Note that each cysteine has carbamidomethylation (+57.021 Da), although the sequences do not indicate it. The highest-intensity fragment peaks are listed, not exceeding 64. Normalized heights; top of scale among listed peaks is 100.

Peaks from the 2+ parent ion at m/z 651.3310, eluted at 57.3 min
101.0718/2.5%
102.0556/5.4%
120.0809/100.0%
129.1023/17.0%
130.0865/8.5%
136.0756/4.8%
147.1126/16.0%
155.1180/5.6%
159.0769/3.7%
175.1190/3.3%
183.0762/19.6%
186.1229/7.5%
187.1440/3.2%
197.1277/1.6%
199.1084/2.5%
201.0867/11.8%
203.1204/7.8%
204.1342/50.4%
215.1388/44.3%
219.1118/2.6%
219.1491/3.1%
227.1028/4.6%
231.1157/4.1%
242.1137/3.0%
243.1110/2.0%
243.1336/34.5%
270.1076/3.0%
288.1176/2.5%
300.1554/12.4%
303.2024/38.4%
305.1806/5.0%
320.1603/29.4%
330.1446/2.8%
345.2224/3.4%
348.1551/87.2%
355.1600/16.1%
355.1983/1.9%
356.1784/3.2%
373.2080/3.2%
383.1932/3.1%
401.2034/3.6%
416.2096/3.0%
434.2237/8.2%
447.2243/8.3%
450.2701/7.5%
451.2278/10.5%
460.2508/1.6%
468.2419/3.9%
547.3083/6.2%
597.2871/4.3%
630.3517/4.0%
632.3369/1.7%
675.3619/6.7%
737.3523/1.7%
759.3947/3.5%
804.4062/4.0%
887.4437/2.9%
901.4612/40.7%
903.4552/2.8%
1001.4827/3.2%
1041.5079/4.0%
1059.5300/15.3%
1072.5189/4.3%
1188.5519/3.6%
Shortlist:
- IEGTPEQIESAK: almost certain
Elemental formula: C55H92N14O22; Monoisotopic mass: 1300.6511 Da; Precursor error: -2.8 ppm; Matched intensity: 37%; Bond coverage: 9 of 11; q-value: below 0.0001; Measured neutral mass: 1300.647 Da
Ion assignments: 215.14 is a(2), 901.46 is y(8), 243.13 is b(2), 129.10 is y(1)-18, 355.16 is int PEQ, 147.11 is y(1), 1059.53 is y(10), 300.16 is b(3), 130.09 is y(1)-17, 434.22 is y(4), 675.36 is y(6), 547.31 is y(5), 102.06 is Imm-E, 305.18 is y(3), 597.29 is int PEQIE, 804.41 is y(7), 1041.51 is y(10)-18, 468.24 is int PEQI, 401.20 is b(4), 373.21 is a(4), 383.19 is b(4)-18, 270.11 is int EGT-18, 416.21 is y(4)-18, 288.12 is int EGT, 101.07 is Imm-Q, 737.35 is b(7)-18

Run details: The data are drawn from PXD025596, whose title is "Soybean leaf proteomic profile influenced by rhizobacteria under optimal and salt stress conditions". Organism(s): Glycine max. Sample details: material: leaf; setting: growth chamber, vermiculite; time: 28 days after planting. Digestion enzyme: trypsin. For these measurements the instrument was Q Exactive HF.